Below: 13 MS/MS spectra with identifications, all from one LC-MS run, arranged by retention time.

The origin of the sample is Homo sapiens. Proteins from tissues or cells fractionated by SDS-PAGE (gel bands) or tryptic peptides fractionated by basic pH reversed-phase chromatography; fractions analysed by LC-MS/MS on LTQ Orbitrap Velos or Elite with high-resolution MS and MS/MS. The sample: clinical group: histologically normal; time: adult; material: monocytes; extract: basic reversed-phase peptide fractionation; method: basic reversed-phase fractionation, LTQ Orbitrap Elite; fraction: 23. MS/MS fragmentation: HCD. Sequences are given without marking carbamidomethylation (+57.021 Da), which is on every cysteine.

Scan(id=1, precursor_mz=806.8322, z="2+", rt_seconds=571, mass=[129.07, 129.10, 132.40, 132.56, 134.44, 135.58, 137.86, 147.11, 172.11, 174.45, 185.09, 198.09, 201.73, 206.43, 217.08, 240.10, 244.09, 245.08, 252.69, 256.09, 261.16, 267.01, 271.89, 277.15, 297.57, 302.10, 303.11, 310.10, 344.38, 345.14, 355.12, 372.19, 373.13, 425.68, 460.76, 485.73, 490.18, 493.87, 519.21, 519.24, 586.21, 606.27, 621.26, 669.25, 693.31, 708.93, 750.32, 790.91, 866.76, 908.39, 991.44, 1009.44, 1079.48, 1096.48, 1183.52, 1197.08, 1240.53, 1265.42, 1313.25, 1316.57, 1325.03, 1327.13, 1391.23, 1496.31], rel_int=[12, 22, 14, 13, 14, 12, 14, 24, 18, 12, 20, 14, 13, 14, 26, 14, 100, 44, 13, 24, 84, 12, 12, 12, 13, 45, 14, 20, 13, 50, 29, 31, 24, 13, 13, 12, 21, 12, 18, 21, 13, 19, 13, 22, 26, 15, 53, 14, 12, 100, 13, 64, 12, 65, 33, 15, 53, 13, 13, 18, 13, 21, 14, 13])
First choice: AGDEGSSTTGGSSEENK
Match probability: 99%
Theoretical neutral mass: 1611.6496 Da
Annotation:
- 129.07: b2
- 129.10: y1-H2O
- 147.11: y1
- 217.08: int. SE
- 244.09: b3
- 245.08: int. DE
- 261.16: y2
- 302.10: int. GDE
- 345.14: a4
- 355.12: b4-H2O
- 372.19: y3-H2O
- 373.13: b4
- 519.24: y4
- 586.21: b7-H2O
- 606.27: y5
- 693.31: y6
- 750.32: y7
- 908.39: y9
- 991.44: y10-H2O
- 1009.44: y10
- 1096.48: y11
- 1240.53: y13

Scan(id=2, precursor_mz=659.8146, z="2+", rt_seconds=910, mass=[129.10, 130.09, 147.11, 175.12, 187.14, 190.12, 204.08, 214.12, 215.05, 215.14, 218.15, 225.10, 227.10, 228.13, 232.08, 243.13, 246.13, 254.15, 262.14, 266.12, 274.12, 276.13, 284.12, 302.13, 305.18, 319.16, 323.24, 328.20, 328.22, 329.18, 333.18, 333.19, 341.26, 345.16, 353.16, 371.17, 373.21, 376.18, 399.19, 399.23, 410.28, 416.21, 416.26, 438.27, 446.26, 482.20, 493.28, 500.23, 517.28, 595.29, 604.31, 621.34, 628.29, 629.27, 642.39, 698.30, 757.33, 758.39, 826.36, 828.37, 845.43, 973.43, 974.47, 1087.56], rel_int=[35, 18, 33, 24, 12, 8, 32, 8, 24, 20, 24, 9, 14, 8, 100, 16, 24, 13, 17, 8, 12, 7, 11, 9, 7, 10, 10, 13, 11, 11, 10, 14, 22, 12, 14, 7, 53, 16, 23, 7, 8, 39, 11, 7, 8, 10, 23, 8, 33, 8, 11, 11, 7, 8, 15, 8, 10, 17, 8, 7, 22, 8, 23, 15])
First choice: ACIESHQFQAK
Match probability: 99%
Theoretical neutral mass: 1317.6136 Da
Annotation:
- 129.10: y1-H2O
- 130.09: y1-NH3
- 147.11: y1
- 204.08: a2
- 218.15: y2
- 232.08: b2
- 328.20: y3-H2O
- 329.18: y3-NH3
- 345.16: b3
- 353.16: int. SHQ
- 482.20: int. ESHQ
- 493.28: y4
- 500.23: int. SHQF
- 604.31: y5-NH3
- 621.34: y5
- 698.30: b6
- 758.39: y6
- 826.36: b7
- 845.43: y7
- 973.43: b8
- 974.47: y8
- 1087.56: y9

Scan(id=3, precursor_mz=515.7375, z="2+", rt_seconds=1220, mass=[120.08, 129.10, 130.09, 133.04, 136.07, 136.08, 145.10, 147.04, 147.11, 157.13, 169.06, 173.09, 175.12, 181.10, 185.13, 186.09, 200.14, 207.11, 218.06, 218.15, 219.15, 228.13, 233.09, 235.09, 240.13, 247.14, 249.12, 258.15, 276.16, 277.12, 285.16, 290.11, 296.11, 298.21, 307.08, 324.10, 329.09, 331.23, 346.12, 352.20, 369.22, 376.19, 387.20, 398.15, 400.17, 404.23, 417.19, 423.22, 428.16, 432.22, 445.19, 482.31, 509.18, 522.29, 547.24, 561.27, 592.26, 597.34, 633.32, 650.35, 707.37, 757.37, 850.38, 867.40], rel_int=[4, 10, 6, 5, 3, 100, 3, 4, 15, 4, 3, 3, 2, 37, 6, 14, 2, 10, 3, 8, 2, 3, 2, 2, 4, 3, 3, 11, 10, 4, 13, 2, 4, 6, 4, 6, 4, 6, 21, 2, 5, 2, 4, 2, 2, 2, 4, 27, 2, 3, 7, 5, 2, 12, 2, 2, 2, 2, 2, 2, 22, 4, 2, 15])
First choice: YCGQVFEK
Match probability: 99%
Theoretical neutral mass: 1029.4590 Da
Annotation:
- 120.08: F immonium
- 129.10: y1-H2O
- 130.09: y1-NH3
- 133.04: C(cam) immonium
- 136.08: Y immonium
- 147.11: y1
- 186.09: int. GQ
- 200.14: int. QV-CO
- 218.06: int. CG
- 219.15: int. VF-CO
- 228.13: int. QV
- 247.14: int. VF
- 249.12: int. FE-CO
- 258.15: y2-H2O
- 276.16: y2
- 277.12: int. FE
- 285.16: int. GQV
- 296.11: a2
- 324.10: b2
- 346.12: int. CGQ
- 376.19: int. VFE
- 423.22: y3
- 432.22: int. GQVF
- 445.19: int. CGQV
- 509.18: b4
- 522.29: y4
- 633.32: y5-NH3
- 650.35: y5
- 707.37: y6
- 850.38: y7-NH3
- 867.40: y7

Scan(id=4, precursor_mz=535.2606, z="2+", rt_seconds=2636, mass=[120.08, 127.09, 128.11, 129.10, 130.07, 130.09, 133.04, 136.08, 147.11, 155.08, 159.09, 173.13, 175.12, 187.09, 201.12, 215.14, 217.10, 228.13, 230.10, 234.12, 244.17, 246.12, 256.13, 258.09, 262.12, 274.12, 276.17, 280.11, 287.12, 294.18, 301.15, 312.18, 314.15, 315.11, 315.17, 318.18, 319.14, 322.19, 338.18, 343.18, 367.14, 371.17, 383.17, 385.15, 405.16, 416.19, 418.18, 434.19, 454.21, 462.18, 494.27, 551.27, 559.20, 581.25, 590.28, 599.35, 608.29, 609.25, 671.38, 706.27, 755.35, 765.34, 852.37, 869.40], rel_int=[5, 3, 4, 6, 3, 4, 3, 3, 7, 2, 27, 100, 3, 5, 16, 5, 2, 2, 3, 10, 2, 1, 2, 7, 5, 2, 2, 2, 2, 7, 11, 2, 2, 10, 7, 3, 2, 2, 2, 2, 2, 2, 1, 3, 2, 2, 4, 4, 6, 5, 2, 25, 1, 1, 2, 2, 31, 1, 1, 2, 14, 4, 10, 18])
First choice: SINFGPCFK
Match probability: 99%
Theoretical neutral mass: 1068.5063 Da
Annotation:
- 120.08: F immonium
- 127.09: int. GP-CO
- 129.10: y1-H2O
- 130.09: y1-NH3
- 133.04: C(cam) immonium
- 147.11: y1
- 155.08: int. GP
- 173.13: a2
- 201.12: b2
- 228.13: int. IN
- 230.10: int. PC-CO
- 234.12: int. NF-CO
- 258.09: int. PC
- 262.12: int. NF
- 294.18: y2
- 315.11: int. GPC
- 315.17: b3
- 319.14: int. NFG
- 405.16: int. PCF
- 416.19: int. NFGP
- 454.21: y3
- 462.18: int. FGPC
- 551.27: y4
- 608.29: y5
- 755.35: y6
- 852.37: y7-NH3
- 869.40: y7

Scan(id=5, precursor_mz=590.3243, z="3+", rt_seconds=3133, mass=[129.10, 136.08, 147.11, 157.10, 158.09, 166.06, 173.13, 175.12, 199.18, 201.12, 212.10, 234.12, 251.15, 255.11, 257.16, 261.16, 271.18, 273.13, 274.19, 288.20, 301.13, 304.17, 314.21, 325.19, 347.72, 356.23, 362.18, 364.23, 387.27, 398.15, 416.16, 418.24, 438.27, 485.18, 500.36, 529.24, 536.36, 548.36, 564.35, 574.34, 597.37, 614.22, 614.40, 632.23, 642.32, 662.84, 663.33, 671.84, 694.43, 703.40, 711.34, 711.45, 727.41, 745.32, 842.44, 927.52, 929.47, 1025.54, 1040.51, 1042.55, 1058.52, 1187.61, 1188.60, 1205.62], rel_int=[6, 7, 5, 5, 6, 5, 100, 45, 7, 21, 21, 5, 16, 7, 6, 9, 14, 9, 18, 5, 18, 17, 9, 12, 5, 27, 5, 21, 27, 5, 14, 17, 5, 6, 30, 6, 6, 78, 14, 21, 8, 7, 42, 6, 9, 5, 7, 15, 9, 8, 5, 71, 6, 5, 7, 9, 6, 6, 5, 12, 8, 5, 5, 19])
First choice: SLIIHYDSEPNLLVR
Match probability: 99%
Theoretical neutral mass: 1767.9519 Da
Annotation:
- 136.08: Y immonium
- 158.09: y1-NH3
- 173.13: a2
- 175.12: y1
- 201.12: b2
- 212.10: int. PN
- 251.15: int. IH
- 257.16: y2-NH3
- 273.13: int. HY-CO
- 274.19: y2
- 301.13: int. HY
- 314.21: b3
- 325.19: int. PNL
- 347.72: y6-NH3++
- 356.23: y6++
- 364.23: int. IIH
- 387.27: y3
- 416.16: int. HYD
- 438.27: int. PNLL
- 500.36: y4
- 529.24: int. IHYD
- 536.36: a5
- 564.35: b5
- 597.37: y5-NH3
- 614.40: y5
- 662.84: y11-H2O++
- 663.33: y11-NH3++
- 671.84: y11++
- 694.43: y6-NH3
- 711.45: y6
- 727.41: b6
- 842.44: b7
- 927.52: y8
- 929.47: b8
- 1025.54: y9-NH3
- 1040.51: b9-H2O
- 1042.55: y9
- 1058.52: b9
- 1187.61: y10-H2O
- 1188.60: y10-NH3
- 1205.62: y10

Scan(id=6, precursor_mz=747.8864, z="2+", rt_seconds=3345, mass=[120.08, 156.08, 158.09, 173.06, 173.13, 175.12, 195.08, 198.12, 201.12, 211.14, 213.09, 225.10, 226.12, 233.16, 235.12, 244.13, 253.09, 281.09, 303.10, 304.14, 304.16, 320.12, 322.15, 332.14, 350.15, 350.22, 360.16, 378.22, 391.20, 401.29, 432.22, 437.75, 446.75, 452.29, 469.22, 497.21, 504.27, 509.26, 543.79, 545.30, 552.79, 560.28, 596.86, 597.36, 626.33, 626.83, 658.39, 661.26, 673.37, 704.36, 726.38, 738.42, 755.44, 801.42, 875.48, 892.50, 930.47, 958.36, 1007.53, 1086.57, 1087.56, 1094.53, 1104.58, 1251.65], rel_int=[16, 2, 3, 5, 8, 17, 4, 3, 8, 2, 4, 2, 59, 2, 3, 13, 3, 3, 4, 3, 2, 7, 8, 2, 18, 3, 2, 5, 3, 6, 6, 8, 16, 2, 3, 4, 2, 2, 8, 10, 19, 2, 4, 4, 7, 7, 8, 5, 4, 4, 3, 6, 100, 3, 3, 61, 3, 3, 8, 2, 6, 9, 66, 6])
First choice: [Carbamyl]-SLFPDHPLLQER
Match probability: 99%
Theoretical neutral mass: 1493.7627 Da
Annotation:
- 120.08: F immonium
- 158.09: y1-NH3
- 175.12: y1
- 211.14: int. PL
- 213.09: int. PD
- 225.10: int. DH-CO
- 226.12: b2-H2O
- 235.12: int. HP
- 244.13: b2
- 253.09: int. DH
- 304.16: y2
- 350.15: int. PDH
- 360.16: int. FPD
- 378.22: y6++
- 391.20: b3
- 432.22: y3
- 437.75: y7-H2O++
- 446.75: y7++
- 452.29: int. PLLQ
- 497.21: int. FPDH
- 504.27: y8++
- 543.79: y9-H2O++
- 545.30: y4
- 552.79: y9++
- 560.28: int. PDHPL
- 626.33: y10++
- 626.83: y10++ iso1
- 658.39: y5
- 673.37: int. PDHPLL
- 738.42: y6-NH3
- 755.44: y6
- 875.48: y7-NH3
- 892.50: y7
- 1007.53: y8
- 1086.57: y9-H2O
- 1087.56: y9-NH3
- 1104.58: y9
- 1251.65: y10

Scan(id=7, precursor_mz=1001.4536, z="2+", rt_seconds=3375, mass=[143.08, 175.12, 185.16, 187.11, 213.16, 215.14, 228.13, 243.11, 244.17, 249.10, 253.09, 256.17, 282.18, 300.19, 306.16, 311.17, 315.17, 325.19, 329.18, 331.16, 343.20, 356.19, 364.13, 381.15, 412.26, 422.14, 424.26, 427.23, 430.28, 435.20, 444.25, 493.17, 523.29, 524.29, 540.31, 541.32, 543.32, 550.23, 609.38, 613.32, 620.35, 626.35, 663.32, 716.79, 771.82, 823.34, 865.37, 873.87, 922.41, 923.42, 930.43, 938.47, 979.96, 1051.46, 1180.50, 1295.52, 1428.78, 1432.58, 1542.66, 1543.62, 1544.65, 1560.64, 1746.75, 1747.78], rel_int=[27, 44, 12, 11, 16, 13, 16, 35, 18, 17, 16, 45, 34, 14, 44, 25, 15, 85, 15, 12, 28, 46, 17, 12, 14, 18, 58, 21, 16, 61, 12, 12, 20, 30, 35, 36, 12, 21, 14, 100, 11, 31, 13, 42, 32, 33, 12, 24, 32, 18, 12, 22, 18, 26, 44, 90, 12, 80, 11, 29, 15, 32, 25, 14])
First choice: [Carbamyl]-VISVQHDEEVCLDEMR
Match probability: 99%
Theoretical neutral mass: 2000.8932 Da
Annotation:
- 143.08: b1
- 175.12: y1
- 187.11: int. SV
- 228.13: int. VQ
- 253.09: int. HD
- 256.17: b2
- 282.18: int. ISV-H2O
- 300.19: int. ISV
- 306.16: y2
- 315.17: int. SVQ
- 325.19: b3-H2O
- 343.20: b3
- 381.15: int. QHD
- 424.26: b4-H2O
- 435.20: y3
- 550.23: y4
- 663.32: y5
- 716.79: y11++
- 771.82: y12-H2O++
- 823.34: y6
- 873.87: y14++
- 922.41: y7
- 1051.46: y8
- 1180.50: y9
- 1295.52: y10
- 1432.58: y11
- 1543.62: y12-NH3
- 1560.64: y12
- 1746.75: y14

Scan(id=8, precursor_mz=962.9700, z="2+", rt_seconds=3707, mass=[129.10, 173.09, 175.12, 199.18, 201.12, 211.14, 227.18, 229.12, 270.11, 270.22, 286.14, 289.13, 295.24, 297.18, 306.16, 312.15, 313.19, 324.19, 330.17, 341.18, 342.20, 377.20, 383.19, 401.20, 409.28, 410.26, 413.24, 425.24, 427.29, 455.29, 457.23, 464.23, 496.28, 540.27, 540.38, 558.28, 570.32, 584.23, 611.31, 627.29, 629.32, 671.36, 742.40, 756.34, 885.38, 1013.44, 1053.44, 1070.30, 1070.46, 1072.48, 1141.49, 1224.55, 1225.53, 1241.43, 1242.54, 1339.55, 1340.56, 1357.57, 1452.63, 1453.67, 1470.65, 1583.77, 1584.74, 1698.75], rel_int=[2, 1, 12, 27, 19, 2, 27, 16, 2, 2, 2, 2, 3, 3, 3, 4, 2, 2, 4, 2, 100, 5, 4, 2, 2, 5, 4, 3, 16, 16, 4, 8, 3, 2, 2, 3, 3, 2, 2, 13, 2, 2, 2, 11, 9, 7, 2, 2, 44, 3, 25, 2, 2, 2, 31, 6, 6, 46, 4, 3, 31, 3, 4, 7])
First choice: LLDILDTAGQEEYSAMR
Match probability: 99%
Theoretical neutral mass: 1923.9248 Da
Annotation:
- 173.09: int. TA
- 175.12: y1
- 199.18: a2
- 201.12: int. LD-CO
- 227.18: b2
- 229.12: int. LD
- 289.13: y2-NH3
- 306.16: y2
- 312.15: int. LDT-H2O
- 324.19: b3-H2O
- 330.17: int. LDT
- 342.20: b3
- 377.20: y3
- 401.20: int. LDTA
- 427.29: a4
- 455.29: b4
- 457.23: int. DILD
- 464.23: y4
- 627.29: y5
- 756.34: y6
- 885.38: y7
- 1013.44: y8
- 1070.46: y9
- 1141.49: y10
- 1242.54: y11
- 1339.55: y12-H2O
- 1340.56: y12-H2O iso1
- 1357.57: y12
- 1470.65: y13
- 1698.75: y15

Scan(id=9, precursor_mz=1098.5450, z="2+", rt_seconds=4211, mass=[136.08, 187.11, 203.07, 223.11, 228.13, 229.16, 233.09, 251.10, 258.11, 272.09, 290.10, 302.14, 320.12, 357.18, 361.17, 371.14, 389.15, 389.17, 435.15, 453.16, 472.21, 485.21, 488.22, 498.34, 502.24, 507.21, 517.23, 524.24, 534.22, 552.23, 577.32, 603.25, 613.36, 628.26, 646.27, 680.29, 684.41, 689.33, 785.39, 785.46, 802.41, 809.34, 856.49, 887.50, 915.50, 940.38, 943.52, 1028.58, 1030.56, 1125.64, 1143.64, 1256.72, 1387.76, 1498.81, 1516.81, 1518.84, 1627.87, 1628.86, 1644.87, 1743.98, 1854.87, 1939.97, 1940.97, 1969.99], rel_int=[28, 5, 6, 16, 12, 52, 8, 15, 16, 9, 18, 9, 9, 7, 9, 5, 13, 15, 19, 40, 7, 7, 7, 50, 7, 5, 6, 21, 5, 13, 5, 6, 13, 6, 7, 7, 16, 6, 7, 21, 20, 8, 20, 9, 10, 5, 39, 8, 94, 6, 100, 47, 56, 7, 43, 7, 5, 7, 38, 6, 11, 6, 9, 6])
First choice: YSSDVQEMILSSATADRIPI
Match probability: 99%
Theoretical neutral mass: 2195.0780 Da
Annotation:
- 136.08: Y immonium
- 203.07: int. SD
- 223.11: a2
- 228.13: int. VQ
- 229.16: y2
- 233.09: b2-H2O
- 251.10: b2
- 258.11: int. QE
- 272.09: int. SSD-H2O
- 290.10: int. SSD
- 302.14: int. SDV
- 320.12: b3-H2O
- 357.18: int. VQE
- 371.14: int. QEM-H2O
- 389.15: int. QEM
- 389.17: int. SSDV
- 435.15: b4-H2O
- 453.16: b4
- 472.21: int. DVQE
- 488.22: int. VQEM
- 498.34: y4
- 502.24: int. QEMI
- 524.24: a5
- 534.22: b5-H2O
- 552.23: b5
- 613.36: y5
- 680.29: b6
- 684.41: y6
- 785.46: y7
- 809.34: b7
- 856.49: y8
- 940.38: b8
- 943.52: y9
- 1030.56: y10
- 1143.64: y11
- 1256.72: y12
- 1387.76: y13
- 1498.81: y14-H2O
- 1516.81: y14
- 1644.87: y15
- 1854.87: b17

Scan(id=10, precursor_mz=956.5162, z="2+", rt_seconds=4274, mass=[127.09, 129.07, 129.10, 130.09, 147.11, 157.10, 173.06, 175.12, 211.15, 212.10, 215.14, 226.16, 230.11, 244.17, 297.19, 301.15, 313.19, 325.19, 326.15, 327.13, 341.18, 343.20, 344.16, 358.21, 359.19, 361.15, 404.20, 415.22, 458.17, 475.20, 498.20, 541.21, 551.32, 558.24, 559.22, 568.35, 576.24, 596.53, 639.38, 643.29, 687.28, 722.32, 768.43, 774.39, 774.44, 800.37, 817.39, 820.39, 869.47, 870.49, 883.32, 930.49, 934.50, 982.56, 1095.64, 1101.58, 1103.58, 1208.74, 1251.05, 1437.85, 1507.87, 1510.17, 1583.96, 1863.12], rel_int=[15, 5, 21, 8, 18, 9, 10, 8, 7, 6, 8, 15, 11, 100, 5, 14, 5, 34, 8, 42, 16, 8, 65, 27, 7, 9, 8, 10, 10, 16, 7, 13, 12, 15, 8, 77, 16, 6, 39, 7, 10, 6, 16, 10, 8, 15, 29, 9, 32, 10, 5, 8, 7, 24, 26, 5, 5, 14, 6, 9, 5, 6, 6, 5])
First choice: [Carbamyl]-APEEHPILLTEAPLNPK
Match probability: 99%
Theoretical neutral mass: 1911.0102 Da
Annotation:
- 129.10: y1-H2O
- 130.09: y1-NH3
- 147.11: y1
- 211.15: int. PI
- 212.10: b2
- 215.14: int. LT
- 226.16: y2-H2O
- 244.17: y2
- 325.19: int. PLN
- 341.18: y3-NH3
- 358.21: y3
- 415.22: int. LTEA
- 551.32: y5-NH3
- 568.35: y5
- 639.38: y6
- 768.43: y7
- 817.39: b7
- 869.47: y8
- 982.56: y9
- 1095.64: y10

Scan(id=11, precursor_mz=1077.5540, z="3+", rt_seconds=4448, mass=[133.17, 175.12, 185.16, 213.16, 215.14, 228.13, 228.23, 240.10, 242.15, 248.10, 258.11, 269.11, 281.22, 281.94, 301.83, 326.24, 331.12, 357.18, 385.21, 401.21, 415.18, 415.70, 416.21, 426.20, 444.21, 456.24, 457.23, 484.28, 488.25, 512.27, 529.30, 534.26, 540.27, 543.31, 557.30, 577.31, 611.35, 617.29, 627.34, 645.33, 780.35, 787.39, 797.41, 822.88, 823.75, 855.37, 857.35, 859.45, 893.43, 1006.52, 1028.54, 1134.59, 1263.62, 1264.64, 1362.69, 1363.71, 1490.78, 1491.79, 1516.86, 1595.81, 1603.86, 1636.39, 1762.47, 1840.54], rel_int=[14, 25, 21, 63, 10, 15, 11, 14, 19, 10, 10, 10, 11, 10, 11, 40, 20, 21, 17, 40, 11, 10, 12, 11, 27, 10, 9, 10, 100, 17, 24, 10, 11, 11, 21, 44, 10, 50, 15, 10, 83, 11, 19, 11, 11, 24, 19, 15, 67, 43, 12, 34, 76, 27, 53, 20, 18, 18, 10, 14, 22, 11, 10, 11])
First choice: VLILDDATSALDANSQLQVEQLLYESPER
Match probability: 90%
Theoretical neutral mass: 3229.6354 Da
Annotation:
- 175.12: y1
- 185.16: a2
- 213.16: b2
- 228.13: int. QV
- 240.10: int. EQ-H2O
- 242.15: int. QL
- 258.11: int. EQ
- 326.24: b3
- 357.18: int. QVE
- 401.21: y3
- 415.18: int. LDDA
- 457.23: int. ILDD
- 484.28: int. EQLL
- 488.25: y4
- 617.29: y5
- 780.35: y6
- 893.43: y7
- 1006.52: y8
- 1134.59: y9
- 1263.62: y10
- 1362.69: y11

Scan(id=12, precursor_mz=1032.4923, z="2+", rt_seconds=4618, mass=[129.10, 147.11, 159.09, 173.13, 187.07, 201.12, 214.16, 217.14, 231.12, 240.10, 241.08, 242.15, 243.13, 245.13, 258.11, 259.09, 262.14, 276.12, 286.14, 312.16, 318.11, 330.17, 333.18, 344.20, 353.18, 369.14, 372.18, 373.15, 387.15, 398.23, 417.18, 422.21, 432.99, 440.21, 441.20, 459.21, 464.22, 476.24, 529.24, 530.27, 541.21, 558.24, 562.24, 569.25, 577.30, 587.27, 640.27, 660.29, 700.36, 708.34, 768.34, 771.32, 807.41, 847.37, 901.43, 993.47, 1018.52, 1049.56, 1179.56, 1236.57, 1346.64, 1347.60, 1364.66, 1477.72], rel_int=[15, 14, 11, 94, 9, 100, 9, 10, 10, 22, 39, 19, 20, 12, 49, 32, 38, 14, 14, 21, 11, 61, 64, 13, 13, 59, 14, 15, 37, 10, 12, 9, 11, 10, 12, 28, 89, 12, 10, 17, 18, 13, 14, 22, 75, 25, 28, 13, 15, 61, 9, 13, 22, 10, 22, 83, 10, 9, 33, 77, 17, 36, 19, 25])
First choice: SLEEQLQGWGEVMLMADK
Match probability: 99%
Theoretical neutral mass: 2062.9704 Da
Annotation:
- 129.10: y1-H2O
- 147.11: y1
- 159.09: W immonium
- 173.13: a2
- 187.07: int. GE
- 201.12: b2
- 214.16: int. QL-CO
- 217.14: int. ML-CO
- 231.12: int. VM
- 240.10: int. EQ-H2O
- 241.08: int. EE-H2O
- 242.15: int. QL
- 243.13: int. LE
- 245.13: int. ML
- 258.11: int. EQ
- 259.09: int. EE
- 262.14: y2
- 286.14: int. GEV
- 312.16: b3-H2O
- 318.11: int. MAD
- 330.17: b3
- 333.18: y3
- 344.20: int. VML
- 369.14: int. EEQ-H2O
- 372.18: int. LEE
- 373.15: int. WGE
- 387.15: int. EEQ
- 417.18: int. GEVM
- 441.20: b4-H2O
- 459.21: b4
- 464.22: y4
- 569.25: b5-H2O
- 577.30: y5
- 587.27: b5
- 700.36: b6
- 708.34: y6
- 807.41: y7
- 993.47: y9
- 1179.56: y10
- 1236.57: y11
- 1347.60: y12-NH3
- 1477.72: y13

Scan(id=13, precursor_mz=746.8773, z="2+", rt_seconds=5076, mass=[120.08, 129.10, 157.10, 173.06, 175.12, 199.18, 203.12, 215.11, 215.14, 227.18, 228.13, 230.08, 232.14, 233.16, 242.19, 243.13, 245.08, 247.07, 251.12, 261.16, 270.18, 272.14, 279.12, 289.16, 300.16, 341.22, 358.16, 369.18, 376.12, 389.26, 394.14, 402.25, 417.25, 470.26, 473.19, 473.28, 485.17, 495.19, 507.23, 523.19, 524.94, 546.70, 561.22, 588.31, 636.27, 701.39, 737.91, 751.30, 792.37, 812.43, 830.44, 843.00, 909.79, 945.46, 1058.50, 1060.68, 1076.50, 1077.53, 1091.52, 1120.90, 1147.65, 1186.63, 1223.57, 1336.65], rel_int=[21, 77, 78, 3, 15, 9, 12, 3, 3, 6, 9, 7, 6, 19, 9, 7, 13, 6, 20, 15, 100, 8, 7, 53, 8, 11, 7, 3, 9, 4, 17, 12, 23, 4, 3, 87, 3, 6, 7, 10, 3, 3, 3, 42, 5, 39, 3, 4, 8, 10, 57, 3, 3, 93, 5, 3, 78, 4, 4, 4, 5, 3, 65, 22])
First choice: [Carbamyl]-IIFMDEIDAIGGR
Match probability: 99%
Theoretical neutral mass: 1491.7392 Da
Annotation:
- 120.08: F immonium
- 129.10: a1
- 157.10: b1
- 175.12: y1
- 215.11: y2-NH3
- 215.14: int. EI-CO
- 228.13: int. IGG
- 232.14: y2
- 233.16: int. IF-CO
- 242.19: a2
- 243.13: int. EI
- 245.08: int. DE
- 247.07: int. MD
- 251.12: int. FM-CO
- 261.16: int. IF
- 270.18: b2
- 272.14: y3-NH3
- 279.12: int. FM
- 289.16: y3
- 300.16: int. IDA
- 358.16: int. DEI
- 376.12: int. MDE
- 389.26: a3
- 394.14: int. FMD
- 402.25: y4
- 417.25: b3
- 473.19: int. DEID
- 473.28: y5
- 507.23: int. IFMD
- 523.19: int. FMDE
- 588.31: y6
- 701.39: y7
- 792.37: b6
- 812.43: y8-H2O
- 830.44: y8
- 945.46: y9
- 1076.50: y10
- 1223.57: y11
- 1336.65: y12